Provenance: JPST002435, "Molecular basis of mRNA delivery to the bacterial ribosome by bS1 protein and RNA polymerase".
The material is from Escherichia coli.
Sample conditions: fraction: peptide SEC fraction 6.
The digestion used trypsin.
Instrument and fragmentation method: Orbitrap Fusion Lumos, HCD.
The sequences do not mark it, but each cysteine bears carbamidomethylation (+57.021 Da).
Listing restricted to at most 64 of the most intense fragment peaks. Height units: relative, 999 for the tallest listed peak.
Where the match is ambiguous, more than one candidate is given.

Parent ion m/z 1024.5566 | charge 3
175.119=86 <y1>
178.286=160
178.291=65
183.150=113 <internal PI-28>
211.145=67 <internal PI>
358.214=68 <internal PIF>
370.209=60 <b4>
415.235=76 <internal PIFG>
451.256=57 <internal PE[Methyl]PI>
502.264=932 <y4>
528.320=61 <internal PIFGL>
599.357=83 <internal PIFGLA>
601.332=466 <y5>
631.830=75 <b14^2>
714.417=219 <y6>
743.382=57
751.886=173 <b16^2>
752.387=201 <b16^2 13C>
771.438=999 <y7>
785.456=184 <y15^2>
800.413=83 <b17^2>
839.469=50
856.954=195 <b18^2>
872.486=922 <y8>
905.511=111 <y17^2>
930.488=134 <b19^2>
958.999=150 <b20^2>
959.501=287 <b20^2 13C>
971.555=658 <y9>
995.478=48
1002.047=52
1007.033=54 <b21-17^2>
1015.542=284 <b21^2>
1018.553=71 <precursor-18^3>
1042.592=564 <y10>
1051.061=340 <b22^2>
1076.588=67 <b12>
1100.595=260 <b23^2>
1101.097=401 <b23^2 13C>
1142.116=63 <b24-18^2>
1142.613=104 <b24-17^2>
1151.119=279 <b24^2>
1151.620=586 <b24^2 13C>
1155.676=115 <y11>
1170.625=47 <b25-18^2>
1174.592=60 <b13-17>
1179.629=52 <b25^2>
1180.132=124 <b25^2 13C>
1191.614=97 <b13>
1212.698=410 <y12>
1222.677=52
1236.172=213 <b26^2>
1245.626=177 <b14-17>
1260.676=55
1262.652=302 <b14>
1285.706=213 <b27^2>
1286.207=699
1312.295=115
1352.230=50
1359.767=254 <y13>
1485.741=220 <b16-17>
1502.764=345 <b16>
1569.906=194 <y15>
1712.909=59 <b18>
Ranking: {"QAGIALAGGHSIDAPE[Methyl]PIFGLAVTGIVPTER": "85%"}
Modifications: methylation on E16
Chemical formula: C138H223N37O42
Precursor error: +0.9 ppm
Explained intensity: 90%
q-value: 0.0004
Taxon: Escherichia coli